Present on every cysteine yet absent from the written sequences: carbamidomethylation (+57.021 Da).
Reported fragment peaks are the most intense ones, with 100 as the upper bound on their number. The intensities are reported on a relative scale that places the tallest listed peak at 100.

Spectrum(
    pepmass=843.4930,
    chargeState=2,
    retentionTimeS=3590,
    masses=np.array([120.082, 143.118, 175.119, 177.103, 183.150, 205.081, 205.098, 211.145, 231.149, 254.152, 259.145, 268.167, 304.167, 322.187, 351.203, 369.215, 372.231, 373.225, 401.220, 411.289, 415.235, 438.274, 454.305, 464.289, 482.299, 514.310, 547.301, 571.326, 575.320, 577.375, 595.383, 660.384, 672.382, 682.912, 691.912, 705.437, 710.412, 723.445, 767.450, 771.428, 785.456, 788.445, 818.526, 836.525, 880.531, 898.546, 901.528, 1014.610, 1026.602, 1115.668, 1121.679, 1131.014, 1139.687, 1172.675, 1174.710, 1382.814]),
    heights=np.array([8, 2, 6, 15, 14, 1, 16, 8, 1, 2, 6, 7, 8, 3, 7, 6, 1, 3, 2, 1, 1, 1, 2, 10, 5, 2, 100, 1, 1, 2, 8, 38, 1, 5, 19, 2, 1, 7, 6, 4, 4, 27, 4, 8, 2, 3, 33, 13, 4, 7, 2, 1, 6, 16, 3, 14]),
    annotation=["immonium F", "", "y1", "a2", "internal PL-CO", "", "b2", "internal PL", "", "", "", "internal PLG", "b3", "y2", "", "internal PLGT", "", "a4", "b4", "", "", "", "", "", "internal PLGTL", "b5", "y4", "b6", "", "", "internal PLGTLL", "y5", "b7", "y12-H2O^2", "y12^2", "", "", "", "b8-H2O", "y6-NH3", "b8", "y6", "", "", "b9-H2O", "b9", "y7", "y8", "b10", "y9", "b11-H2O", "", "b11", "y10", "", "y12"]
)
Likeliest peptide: GFVPLGTLLQLPQFR
Certainty: secure
Calculated monoisotopic mass: 1684.9665 Da
Mass error: +3.0 ppm
Intensity explained: 86%
Backbone bonds with an ion: 12 of 14
Taxon: Homo sapiens
Observed mass: 1684.971 Da
Order taken from the database: G1-F2, P12-Q13

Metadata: The analysed material came from Homo sapiens. Fragmentation | HCD.